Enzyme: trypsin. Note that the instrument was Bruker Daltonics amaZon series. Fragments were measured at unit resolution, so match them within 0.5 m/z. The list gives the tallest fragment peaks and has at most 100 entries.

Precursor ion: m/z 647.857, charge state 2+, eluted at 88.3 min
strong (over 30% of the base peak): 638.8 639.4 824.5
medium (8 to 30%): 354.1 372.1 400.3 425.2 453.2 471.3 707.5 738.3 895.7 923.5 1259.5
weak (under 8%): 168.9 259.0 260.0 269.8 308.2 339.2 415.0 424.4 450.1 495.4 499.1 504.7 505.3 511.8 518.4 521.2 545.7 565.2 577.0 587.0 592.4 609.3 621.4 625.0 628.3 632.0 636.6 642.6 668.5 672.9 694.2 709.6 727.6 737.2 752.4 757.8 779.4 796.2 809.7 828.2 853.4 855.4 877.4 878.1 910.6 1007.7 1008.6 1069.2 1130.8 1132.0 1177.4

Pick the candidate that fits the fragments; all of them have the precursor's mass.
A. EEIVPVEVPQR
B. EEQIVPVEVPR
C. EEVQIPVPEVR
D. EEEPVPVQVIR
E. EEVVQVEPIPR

EEIVPVEVPQR (A). b and y ions matched to peaks: 12 for A, 2 for B, 3 for C, 3 for D and 3 for E.

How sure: 0.99
Assigned peaks: [(259.0, "b2"), (354.1, "b3-18"), (372.1, "b3"), (400.3, "y3"), (453.2, "b4-18"), (471.3, "b4"), (628.3, "y5"), (638.8, "precursor-18^2"), (824.5, "y7"), (877.4, "b8-18"), (895.7, "b8"), (923.5, "y8")]